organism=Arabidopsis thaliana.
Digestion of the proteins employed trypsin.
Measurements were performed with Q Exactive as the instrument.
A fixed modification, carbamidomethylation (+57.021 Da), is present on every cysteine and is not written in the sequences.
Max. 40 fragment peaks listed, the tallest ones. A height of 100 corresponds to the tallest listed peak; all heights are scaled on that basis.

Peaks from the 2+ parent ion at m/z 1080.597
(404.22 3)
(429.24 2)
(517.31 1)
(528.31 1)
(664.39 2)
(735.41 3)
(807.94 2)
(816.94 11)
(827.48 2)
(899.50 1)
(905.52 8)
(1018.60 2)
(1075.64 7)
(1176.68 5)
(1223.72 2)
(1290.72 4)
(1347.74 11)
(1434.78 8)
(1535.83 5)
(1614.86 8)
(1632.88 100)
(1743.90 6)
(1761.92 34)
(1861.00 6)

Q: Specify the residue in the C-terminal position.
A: It is arginine (R).

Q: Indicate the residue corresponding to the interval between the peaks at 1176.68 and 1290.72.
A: Gap: 114.04 | Match: asparagine (N) | Residue mass: 114.04

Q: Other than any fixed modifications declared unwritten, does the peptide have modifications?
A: No.

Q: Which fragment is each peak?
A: y17 (1632.88); y18 (1761.92); y17++ (816.94); y14 (1347.74); y9 (905.52); y17-H2O (1614.86); y15 (1434.78); y11 (1075.64); y19 (1861.00); y18-H2O (1743.90); y16 (1535.83); y12 (1176.68); y13 (1290.72); y7 (735.41); y4 (404.22); y10 (1018.60); y17-H2O++ (807.94); y6 (664.39); y5 (517.31); b5 (528.31)

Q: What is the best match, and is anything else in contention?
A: SVLVEPTSGNTGIGLAFIAASR
Match probability: 90%

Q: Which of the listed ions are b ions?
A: b5.

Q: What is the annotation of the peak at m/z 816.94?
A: What appears at m/z 816.94 is y17++, namely the last 17 residues (PTSGNTGIGLAFIAASR), charge 2+.

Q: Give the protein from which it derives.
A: Cysteine synthase, mitochondrial (OASC, Q43725), residues 176 to 197 (not unique: other genes encoding it, 2).

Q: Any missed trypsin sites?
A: Missed cleavages: none.